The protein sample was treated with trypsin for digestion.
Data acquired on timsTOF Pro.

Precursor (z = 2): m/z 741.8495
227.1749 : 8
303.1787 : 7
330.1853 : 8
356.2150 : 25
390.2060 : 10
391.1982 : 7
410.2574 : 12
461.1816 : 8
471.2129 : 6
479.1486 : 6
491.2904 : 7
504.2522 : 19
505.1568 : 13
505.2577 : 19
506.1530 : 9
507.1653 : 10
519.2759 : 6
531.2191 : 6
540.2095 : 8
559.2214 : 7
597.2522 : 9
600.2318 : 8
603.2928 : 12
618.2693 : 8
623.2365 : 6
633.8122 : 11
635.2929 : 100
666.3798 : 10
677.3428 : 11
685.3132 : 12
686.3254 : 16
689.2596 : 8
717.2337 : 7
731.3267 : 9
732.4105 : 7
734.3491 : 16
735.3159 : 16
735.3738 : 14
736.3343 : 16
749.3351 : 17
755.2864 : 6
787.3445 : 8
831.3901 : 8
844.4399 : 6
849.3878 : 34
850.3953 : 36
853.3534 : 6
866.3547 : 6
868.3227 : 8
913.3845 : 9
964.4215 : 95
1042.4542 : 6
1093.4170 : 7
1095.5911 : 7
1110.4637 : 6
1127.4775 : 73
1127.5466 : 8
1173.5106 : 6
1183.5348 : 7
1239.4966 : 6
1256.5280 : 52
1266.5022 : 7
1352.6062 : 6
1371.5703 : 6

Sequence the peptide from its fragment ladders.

The precursor at m/z 741.8495 with charge 2+ has a neutral mass of 1481.684 Da.

y series, reading in from the C-terminus, initial value water plus a proton (19.018):
y2 303.1787: +284.1609 = possibly Q + R (order not shown)
y3 390.2060: +87.0273 = S
y4 504.2522: +114.0462 = N
y5 635.2929: +131.0407 = M
y6 734.3491: +99.0562 = V
y7 849.3878: +115.0387 = D
y8 964.4215: +115.0337 = D
y9 1127.4775: +163.0560 = Y
y10 1256.5280: +129.0505 = E
MH+ exceeds the last y ion by 226.16, corresponding to tentatively L/I + L/I

b series, N-terminal end first, starting from the mass of a proton (1.007):
b2 227.1749: +226.1676 = tentatively L/I + L/I
b3 356.2150: +129.0401 = E
b4 519.2759: +163.0609 = Y
b6 749.3351: +230.0592 = tentatively D + D

Putting the steps together: [226.1676 Da]EYDDVMNS[284.1609 Da]. This is not a full sequence.

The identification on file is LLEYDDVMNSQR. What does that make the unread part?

Gap 226.1676 -> LL (226.168)
Gap 284.1609 -> QR (284.160)
Whole peptide: calculated 1481.682 Da, measured 1481.684.

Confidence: 99%
What each peak is: b2 227.1749, y2 303.1787, b3 356.2150, y3 390.2060, internal MNSQ 461.1816, y4 504.2522, b4 519.2759, y5-NH3 618.2693, y5 635.2929, y11^2 685.3132, b6-H2O 731.3267, y6 734.3491, b6 749.3351, y7-H2O 831.3901, y7 849.3878, y7 isotope 850.3953, y8 964.4215, y9-NH3 1110.4637, y9 1127.4775, y10-NH3 1239.4966, y10 1256.5280